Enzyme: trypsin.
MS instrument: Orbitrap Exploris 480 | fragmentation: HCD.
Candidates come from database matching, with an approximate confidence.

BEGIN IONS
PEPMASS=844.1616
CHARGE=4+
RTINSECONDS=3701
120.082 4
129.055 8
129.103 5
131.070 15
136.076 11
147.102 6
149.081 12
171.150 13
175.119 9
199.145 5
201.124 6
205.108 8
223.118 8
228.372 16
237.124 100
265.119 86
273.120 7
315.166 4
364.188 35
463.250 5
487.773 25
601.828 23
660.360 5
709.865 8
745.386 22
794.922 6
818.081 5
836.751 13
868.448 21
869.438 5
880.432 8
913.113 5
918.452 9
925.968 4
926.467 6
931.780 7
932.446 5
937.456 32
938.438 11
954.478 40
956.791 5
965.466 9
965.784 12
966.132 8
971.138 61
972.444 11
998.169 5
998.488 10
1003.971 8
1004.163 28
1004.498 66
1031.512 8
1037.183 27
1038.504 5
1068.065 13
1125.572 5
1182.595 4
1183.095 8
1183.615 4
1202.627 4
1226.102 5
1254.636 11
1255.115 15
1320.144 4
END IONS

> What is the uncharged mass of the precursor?
Evaluating 4 × (m/z − 1.00728) gives 3372.617 Da.

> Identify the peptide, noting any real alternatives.
TYVVTGNMGSNDKVGDFVATDLDTGRPSTTVR - 99%

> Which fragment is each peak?
237.124: a2, 265.119: b2, 1004.498: y29^3 iso1, 971.138: y28^3, 954.478: y18^2, 364.188: b3, 937.456: y27^3, 1004.163: y29^3, 1037.183: y30^3, 487.773: y9^2, 601.828: y11^2, 745.386: y14^2, 868.448: y16^2, 171.150: internal-VV-CO, 836.751: y24^3, 1068.065: y20^2, 136.076: Y immonium, 1254.636: y24^2, 918.452: y26^3, 175.119: y1, 880.432: y25^3, 1183.095: y22^2 iso1, 709.865: y13^2, 273.120: internal-TGN, 201.124: internal-VT, 794.922: y15^2, 926.467: y17^2 iso1, 199.145: internal-VV, 660.360: y6, 1125.572: y21^2, 463.250: b4, 1226.102: y23^2, 1182.595: y22^2, 1320.144: y25^2, 120.082: F immonium, 925.968: y17^2

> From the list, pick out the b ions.
b2, b3 and b4.

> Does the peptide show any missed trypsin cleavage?
1 missed, following K13.

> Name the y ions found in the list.
y1, y6, y9, y11, y13, y14, y15, y16, y17, y18, y20, y21, y22, y23, y24, y25, y26, y27, y28, y29 and y30.

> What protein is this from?
Desmoglein-1 (DSG1, Q02413, Homo sapiens), residues 391 to 422.